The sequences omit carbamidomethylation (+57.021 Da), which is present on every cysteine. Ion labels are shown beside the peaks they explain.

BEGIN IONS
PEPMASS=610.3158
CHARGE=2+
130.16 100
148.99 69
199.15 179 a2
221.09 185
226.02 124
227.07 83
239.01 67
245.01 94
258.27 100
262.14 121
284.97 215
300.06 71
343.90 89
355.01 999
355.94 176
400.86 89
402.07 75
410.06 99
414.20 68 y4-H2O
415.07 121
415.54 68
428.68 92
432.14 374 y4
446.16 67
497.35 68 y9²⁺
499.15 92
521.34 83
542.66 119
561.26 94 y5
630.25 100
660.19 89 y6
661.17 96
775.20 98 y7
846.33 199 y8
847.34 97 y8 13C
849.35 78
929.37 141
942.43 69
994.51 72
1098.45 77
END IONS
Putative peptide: LLM[Oxidation]ADVEPTSK
Probability correct: 99%
Next best: none in contention
Formula: C52H90N12O19S | Calculated monoisotopic mass: 1218.6166 Da | Share of listed intensity explained: 24% | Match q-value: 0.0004 | Source protein: Oxidoreductase, molybdopterin binding (Tery_0060, Q11AA1) | Taxon: Trichodesmium erythraeum | Observed mass: 1218.617 Da | Order not fixed by the main ion series: P8-K11

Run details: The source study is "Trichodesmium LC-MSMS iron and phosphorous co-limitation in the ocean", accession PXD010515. Sample organism: Trichodesmium erythraeum IMS101. Sample conditions: strain: IMS101. Protease: trypsin. MS used: Orbitrap Fusion. MS2 resolution: low (0.5 m/z tolerance).